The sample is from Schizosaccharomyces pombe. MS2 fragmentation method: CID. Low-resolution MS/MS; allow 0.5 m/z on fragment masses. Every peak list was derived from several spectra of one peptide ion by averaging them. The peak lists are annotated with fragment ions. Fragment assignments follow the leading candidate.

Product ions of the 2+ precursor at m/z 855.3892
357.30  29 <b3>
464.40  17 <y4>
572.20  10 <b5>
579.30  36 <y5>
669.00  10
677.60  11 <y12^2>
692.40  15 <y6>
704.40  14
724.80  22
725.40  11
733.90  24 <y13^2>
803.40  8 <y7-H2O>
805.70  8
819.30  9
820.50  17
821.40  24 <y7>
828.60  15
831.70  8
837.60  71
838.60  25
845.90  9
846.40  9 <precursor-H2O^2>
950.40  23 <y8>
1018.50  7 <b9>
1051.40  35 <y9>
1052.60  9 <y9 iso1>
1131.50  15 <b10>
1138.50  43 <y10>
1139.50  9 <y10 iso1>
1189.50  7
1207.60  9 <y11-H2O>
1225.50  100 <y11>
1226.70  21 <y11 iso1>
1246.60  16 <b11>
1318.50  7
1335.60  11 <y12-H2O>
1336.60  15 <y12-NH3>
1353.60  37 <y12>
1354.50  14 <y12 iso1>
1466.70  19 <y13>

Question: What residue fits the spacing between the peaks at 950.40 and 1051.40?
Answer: Gap 101.00: threonine (T), residue mass 101.05.

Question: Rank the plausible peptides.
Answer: NELQSSTEEIDSTEK (confidence 0.99)

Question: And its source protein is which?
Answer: OPA3-like protein (SPBC1703.11, Q9P7W0), residues 143 to 157.

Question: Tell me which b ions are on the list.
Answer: b3, b5, b9, b10 and b11.